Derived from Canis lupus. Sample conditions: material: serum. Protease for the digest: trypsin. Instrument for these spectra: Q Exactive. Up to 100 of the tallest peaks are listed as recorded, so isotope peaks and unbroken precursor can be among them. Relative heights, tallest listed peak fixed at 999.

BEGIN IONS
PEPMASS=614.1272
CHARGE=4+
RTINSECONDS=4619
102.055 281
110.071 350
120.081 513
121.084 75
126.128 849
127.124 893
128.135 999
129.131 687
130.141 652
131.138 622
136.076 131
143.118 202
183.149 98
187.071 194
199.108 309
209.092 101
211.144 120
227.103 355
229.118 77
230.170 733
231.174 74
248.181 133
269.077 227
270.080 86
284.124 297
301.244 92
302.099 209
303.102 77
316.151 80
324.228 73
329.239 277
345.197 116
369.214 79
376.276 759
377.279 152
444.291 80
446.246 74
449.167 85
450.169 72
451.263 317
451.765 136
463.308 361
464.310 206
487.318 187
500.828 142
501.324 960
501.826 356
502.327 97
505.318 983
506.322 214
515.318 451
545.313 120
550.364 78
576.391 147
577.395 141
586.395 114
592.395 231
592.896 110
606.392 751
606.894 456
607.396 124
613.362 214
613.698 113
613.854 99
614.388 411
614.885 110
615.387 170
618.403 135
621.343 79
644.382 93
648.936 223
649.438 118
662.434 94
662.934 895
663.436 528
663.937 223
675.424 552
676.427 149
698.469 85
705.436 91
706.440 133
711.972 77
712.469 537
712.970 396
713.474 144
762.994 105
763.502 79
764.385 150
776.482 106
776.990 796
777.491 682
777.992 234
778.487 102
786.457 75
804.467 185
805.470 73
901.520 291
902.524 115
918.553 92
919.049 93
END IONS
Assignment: [+229.1629]-DTVVK[+229.1629]PLLVEPEGIEK[+229.1629]
Estimated probability: 99%
Matched intensity: 72%
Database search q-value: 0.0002
Organism: Canis lupus
Observed mass: 2452.480 Da
Residues the ladder does not order: P6-L7
Fragment assignments: imm E (102.055) | tag reporter (126.128) | tag reporter (127.124) | tag reporter (128.135) | tag reporter (129.131) | tag reporter (130.141) | tag reporter (131.138) | internal PL-CO (183.149) | internal EG (187.071) | internal EP-CO (199.108) | internal EP-H2O (209.092) | internal PL (211.144) | internal EP (227.103) | internal VE (229.118) | intact tag (230.170) | intact tag 13C (231.174) | internal PEG (284.124) | internal PLL (324.228) | b1+ (345.197) | y1+ (376.276) | y1+ 13C (377.279) | b2+ (446.246) | y6++ (451.263) | y6++ 13C (451.765) | b5++ (501.324) | b5++ 13C (501.826) | b5++ 13C2 (502.327) | y2+ (505.318) | y2+ 13C (506.322) | b3+ (545.313) | b7++ (606.392) | b7++ 13C (606.894) | b7++ 13C2 (607.396) | y3+ (618.403) | b4+ (644.382) | b8++ (662.934) | b8++ 13C (663.436) | b8++ 13C2 (663.937) | y4+ (675.424) | y4+ 13C (676.427) | b9++ (712.469) | b9++ 13C (712.970) | b9++ 13C2 (713.474) | b10++ (776.990) | b10++ 13C (777.491) | b10++ 13C2 (777.992) | b10++ 13C3 (778.487) | y5-H2O+ (786.457) | y5+ (804.467) | y5+ 13C (805.470) | y6+ (901.520) | y6+ 13C (902.524) | b13++ (918.553) | b13++ 13C (919.049)